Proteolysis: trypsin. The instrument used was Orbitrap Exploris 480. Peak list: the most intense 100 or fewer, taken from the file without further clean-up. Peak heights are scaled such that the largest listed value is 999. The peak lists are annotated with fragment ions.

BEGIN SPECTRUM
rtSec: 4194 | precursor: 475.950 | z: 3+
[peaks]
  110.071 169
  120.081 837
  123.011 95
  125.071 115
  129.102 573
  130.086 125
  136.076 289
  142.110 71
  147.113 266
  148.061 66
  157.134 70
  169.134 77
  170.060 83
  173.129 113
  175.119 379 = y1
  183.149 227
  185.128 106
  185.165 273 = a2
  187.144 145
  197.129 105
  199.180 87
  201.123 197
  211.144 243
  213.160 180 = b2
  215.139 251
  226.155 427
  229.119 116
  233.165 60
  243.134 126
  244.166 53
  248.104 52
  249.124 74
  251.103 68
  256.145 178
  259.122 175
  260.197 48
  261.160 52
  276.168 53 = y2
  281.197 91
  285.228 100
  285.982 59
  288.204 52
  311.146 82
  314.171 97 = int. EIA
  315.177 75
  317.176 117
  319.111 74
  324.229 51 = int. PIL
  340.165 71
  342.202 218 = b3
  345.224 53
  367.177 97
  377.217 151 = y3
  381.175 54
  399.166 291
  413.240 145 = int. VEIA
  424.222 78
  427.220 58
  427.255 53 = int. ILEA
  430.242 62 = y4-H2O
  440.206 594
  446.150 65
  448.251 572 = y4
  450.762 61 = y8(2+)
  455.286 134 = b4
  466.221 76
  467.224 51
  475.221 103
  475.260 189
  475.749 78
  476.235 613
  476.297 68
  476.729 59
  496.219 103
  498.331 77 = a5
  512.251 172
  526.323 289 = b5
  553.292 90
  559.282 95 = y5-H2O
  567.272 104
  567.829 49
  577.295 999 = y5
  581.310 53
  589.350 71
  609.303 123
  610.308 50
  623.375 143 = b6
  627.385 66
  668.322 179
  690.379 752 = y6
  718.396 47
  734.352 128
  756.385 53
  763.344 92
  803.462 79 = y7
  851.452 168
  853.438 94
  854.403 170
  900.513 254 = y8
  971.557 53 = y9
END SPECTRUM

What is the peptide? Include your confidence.
1. LVEIAPILEATTR (99%)